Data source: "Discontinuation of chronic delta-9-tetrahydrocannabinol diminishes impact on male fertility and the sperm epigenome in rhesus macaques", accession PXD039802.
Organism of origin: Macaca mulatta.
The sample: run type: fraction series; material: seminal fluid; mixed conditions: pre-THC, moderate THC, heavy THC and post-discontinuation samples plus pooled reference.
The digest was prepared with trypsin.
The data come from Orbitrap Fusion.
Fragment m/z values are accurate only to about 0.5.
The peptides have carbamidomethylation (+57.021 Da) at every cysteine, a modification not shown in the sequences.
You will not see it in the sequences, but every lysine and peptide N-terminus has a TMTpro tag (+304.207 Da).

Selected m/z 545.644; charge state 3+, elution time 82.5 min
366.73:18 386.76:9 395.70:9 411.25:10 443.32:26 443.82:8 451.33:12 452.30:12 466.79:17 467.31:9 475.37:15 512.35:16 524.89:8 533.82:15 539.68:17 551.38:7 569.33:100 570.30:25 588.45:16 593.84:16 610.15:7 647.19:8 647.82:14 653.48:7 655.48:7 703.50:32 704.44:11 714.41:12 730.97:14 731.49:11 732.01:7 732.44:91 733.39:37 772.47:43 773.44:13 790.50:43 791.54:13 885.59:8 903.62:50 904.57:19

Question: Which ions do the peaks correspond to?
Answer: y3 +VHR 411.25, y4 +T 512.35, y5 +G 569.33, y6 +Y 732.44, y6^2 366.73, y8^2 +SL 466.79, b2 +GL 475.37, b3 +L 588.45, b4 +D 703.50, b5 +S 790.50, b6 +L 903.62, b7^2 +Y 533.82, b11^2 730.97, y5-H2O 551.38, y6-H2O 714.41, b5-H2O 772.47, b6-H2O 885.59, b6-H2O^2 443.32, b10-H2O^2 653.48, precursor-H2O^3 539.68, y5 M+1 570.30, b4 M+1 704.44, y6 M+1 733.39, b5-H2O M+1 773.44, b5 M+1 791.54, b6 M+1 904.57

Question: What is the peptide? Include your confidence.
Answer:
1) GLLDSLYGTVHR (prob. 99%)

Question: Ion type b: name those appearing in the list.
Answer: b2, b3, b4, b5, b6, b7 and b11.

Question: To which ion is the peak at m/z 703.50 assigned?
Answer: The ion b4 gives the peak at m/z 703.50; it corresponds to the first 4 residues (GLLD), charge 1+.

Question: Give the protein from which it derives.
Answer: Prominin 2 (PROM2, A0A5F8ALX6), residues 58 to 69 (shared; other genes: 1).

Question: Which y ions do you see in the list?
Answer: y3, y4, y5, y6 and y8.